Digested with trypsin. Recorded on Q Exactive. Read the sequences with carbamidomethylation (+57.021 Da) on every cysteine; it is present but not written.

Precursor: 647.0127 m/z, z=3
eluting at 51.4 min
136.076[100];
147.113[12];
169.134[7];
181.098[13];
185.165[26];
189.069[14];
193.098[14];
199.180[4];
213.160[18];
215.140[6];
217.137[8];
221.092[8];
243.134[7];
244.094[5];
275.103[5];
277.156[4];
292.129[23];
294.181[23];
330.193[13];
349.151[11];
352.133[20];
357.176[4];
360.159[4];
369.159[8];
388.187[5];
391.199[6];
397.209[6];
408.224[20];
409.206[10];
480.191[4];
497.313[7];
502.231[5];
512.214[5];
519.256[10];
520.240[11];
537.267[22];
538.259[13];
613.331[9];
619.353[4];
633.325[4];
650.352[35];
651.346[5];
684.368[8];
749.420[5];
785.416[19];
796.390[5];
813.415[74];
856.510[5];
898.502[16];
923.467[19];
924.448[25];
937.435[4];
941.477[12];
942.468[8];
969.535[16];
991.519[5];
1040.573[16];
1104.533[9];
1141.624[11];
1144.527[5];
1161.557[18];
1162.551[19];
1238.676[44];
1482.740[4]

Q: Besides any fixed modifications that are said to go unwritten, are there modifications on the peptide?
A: Negative.

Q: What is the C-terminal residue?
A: It is lysine (K).

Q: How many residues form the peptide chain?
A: Its length is 18 residues.

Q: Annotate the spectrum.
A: 147.113 is y1; 613.331 is y5; 684.368 is y6; 785.416 is y7; 898.502 is y8; 969.535 is y9; 1040.573 is y10; 1141.624 is y11; 1238.676 is y12; 1482.740 is y14; 213.160 is b2; 185.165 is a2; 360.159 is int. IMD

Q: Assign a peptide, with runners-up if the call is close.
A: VLIMDEPTAALTAHEVTK, 0.99
Likely co-fragmented peptide: MGYQYIENFK (2+, m/z 646.80): 189.069 is b2; 294.181 is y2; 352.133 is b3; 408.224 is y3; 480.191 is b4; 537.267 is y4; 650.352 is y5; 813.415 is y6; 941.477 is y7; 1104.533 is y8; 1161.557 is y9